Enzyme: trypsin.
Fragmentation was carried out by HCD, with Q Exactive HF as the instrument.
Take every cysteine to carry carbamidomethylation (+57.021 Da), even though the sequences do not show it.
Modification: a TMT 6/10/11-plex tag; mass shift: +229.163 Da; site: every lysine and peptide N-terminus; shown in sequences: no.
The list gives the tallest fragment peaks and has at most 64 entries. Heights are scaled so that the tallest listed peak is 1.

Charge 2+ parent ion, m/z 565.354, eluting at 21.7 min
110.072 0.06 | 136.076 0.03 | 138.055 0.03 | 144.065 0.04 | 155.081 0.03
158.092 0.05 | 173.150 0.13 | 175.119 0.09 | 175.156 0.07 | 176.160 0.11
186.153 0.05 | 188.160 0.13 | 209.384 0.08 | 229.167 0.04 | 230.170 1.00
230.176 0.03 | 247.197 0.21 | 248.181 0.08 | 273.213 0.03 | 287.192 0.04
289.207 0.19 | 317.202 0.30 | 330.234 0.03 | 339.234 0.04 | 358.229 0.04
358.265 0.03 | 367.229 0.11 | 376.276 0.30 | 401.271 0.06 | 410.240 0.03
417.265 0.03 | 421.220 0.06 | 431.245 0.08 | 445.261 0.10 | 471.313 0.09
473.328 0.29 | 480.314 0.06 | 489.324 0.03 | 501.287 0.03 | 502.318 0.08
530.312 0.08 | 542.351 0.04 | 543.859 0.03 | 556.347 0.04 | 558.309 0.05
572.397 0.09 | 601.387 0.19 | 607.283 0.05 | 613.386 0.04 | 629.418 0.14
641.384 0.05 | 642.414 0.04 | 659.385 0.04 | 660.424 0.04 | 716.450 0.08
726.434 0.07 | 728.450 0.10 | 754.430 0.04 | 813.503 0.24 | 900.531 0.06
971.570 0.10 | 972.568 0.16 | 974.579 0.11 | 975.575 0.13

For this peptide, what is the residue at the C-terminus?
It is lysine (K).

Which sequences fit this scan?
- SPSGPVK | 95%

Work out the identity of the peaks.
ion	m/z
whole tag	230.170
y1	376.276
b1	317.202
y6	813.503
a1	289.207
y4	629.418
y3	572.397
a4	530.312
y5	716.450
a6	726.434
b4	558.309
precursor-H2O^2	556.347
b6	754.430
b3	501.287
y1-H2O	358.265

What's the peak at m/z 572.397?
m/z 572.397 corresponds to y3, i.e. the last 3 residues (PVK), charge 1+.

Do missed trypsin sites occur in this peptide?
There are none.

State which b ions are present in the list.
b1, b3, b4 and b6.